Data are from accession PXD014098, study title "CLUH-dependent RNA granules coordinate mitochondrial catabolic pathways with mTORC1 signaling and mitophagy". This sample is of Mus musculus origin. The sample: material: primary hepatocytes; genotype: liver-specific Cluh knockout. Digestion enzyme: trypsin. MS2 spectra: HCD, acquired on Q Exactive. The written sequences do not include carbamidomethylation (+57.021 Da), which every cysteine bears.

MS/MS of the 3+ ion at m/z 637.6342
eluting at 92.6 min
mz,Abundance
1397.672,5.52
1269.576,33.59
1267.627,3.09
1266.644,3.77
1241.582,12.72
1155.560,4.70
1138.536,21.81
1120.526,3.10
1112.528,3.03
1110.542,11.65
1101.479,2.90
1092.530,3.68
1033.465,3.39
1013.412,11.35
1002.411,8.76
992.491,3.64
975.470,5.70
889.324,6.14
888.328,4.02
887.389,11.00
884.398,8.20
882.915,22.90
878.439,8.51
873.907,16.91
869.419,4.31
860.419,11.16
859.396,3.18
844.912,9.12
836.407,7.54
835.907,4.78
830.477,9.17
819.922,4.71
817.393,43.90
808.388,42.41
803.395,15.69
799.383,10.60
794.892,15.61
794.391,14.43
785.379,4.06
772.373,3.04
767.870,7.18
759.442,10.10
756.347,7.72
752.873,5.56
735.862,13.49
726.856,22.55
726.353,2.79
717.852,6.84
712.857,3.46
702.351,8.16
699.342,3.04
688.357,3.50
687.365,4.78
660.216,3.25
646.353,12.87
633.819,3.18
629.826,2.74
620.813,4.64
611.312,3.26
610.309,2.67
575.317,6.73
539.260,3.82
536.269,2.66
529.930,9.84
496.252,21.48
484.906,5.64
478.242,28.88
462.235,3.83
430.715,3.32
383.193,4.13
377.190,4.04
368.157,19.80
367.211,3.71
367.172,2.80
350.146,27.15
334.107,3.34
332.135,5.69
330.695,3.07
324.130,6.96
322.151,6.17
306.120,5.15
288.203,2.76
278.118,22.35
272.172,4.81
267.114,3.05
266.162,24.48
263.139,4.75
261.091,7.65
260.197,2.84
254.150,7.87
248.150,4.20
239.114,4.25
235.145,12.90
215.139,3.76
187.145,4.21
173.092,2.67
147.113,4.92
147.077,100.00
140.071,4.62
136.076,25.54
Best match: ETHKPLGDWRYSYMQ
Confidence: strong
Modified residues: none
Elemental formula: C86H123N23O25S
Calculated monoisotopic mass: 1909.8781 Da
Precursor error: +1.4 ppm
Intensity explained: 48%
Backbone bonds with an ion: 6 of 14
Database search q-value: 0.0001
Residues the ladder does not order: E1-H3, P5-D8, W9-S12
Fragment assignments: 136.076: imm. Y | 147.077: y1 | 239.114: internal-TH | 261.091: y2-17 | 266.162: internal-HK | 278.118: y2 | 350.146: b3-18 | 367.211: internal-THK | 368.157: b3 | 383.193: internal-PLGD | 430.715: b8-18^2 | 478.242: b4-18 | 496.252: b4 | 726.856: b12-18^2 | 735.862: b12^2 | 772.373: y12^2 | 808.388: b13-18^2 | 817.393: b13^2 | 873.907: b14-18^2 | 878.439: b8 | 882.915: b14^2 | 1033.465: y7